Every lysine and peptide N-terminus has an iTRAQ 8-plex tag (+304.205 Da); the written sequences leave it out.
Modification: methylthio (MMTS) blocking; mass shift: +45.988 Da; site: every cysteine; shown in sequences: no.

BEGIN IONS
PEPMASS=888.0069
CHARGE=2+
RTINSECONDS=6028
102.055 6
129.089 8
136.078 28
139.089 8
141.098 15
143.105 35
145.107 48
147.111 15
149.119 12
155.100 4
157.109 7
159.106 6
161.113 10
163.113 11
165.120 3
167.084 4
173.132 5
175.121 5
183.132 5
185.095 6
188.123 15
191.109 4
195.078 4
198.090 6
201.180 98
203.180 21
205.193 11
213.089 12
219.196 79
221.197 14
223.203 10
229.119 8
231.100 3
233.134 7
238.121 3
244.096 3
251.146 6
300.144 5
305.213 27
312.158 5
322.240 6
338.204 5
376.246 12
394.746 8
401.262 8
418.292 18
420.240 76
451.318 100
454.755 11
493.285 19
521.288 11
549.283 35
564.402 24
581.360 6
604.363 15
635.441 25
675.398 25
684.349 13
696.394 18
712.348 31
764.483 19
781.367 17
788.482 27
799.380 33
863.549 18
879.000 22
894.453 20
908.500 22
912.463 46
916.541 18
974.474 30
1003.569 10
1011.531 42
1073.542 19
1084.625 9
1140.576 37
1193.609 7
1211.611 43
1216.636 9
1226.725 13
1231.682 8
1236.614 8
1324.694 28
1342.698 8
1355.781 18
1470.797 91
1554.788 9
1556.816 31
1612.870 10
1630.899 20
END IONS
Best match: DEYSLVEALK
Probability correct: 0.99
Mods: only the fixed ones; Molecular formula: C66[13C]14H131N17[15N]2O25; Calculated monoisotopic mass: 1773.9974 Da; Mass error: +1.0 ppm; Matched intensity: 43%; Cleavages seen: 9 of 9
Annotation: Imm-E (102.055) | Imm-Y (136.078) | int. VE (229.119) | tag ion (305.213) | b(1) (420.240) | y(1) (451.318) | a(2) (521.288) | b(2) (549.283) | y(2) (564.402) | y(3) (635.441) | a(3) (684.349) | b(3) (712.348) | y(4) (764.483) | b(4)-H2O (781.367) | b(4) (799.380) | y(5) (863.549) | precursor-H2O 2+ (879.000) | b(5)-H2O (894.453) | b(5) (912.463) | b(6) (1011.531) | b(7) (1140.576) | b(8)-H2O (1193.609) | b(8) (1211.611) | y(8) (1226.725) | b(9) (1324.694) | y(9) (1355.781)

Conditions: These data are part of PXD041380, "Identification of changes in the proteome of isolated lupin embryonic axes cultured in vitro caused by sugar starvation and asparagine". Species in the dataset: Lupinus albus and Lupinus mutabilis. Sample details: material: embryonic axes; time: 96 h in vitro culture; medium: Heller medium. Cleaved with trypsin. Spectra from Q Exactive.